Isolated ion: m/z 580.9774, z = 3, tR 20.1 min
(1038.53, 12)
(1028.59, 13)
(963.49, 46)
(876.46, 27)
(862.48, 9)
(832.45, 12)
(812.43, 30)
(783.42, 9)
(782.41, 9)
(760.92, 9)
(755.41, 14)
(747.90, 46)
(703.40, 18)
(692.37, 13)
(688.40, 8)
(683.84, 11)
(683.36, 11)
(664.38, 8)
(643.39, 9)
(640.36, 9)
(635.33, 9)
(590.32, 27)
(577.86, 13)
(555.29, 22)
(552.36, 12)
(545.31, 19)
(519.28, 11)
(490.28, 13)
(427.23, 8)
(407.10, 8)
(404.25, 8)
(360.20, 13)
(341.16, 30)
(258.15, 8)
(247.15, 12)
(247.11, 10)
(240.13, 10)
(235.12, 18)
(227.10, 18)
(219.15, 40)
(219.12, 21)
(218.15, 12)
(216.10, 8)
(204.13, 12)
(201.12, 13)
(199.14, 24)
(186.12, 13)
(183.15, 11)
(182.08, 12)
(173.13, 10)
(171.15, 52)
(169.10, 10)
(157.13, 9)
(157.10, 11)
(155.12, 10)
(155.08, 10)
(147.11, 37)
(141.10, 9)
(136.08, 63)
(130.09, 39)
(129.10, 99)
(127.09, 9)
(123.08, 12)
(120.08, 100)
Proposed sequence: (+27.99)-ELRQLSGPELADKEK
Posterior probability: 0.60
Close rivals: something else - 0.40
Precursor neutral mass: 1739.910 Da
Annotated peaks: 129.10 (y1-H2O), 130.09 (y1-NH3), 147.11 (y1), 258.15 (y2-H2O), 404.25 (y3), 427.23 (b3), 519.28 (y4), 555.29 (b4), 590.32 (y5), 703.40 (y6), 755.41 (b6), 812.43 (b7), 832.45 (y7), 1038.53 (b9)

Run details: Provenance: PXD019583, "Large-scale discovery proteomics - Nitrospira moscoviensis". The sample was prepared from Nitrospira moscoviensis. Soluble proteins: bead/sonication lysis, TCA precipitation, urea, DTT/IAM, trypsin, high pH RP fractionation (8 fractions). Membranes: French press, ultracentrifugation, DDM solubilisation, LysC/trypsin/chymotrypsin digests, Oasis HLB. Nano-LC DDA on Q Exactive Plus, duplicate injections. Enzymatic digestion was performed using trypsin.